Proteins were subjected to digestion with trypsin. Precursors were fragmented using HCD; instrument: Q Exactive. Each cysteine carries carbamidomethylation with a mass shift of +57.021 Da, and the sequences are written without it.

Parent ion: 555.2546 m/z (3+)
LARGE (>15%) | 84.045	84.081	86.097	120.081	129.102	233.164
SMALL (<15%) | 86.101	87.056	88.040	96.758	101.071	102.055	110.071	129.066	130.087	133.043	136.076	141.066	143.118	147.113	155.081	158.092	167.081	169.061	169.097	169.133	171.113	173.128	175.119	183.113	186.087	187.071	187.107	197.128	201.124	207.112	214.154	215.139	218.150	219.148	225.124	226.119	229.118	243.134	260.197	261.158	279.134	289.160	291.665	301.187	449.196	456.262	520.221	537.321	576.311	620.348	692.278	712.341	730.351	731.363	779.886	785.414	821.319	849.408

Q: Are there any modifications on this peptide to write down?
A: No, none.

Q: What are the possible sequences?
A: QLLTGCGIEGDACNR
Estimated confidence: high
Runners-up: none found

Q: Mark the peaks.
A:
84.045 → Imm-E-H2O
86.097 → Imm-L/I
87.056 → Imm-N
88.040 → Imm-D
101.071 → a1
102.055 → Imm-E
133.043 → Imm-C(cam)
158.092 → y1-NH3
175.119 → y1
214.154 → a2
225.124 → b2-NH3
289.160 → y2
449.196 → y3
520.221 → y4
692.278 → y6
712.341 → b7-H2O
730.351 → b7
821.319 → y7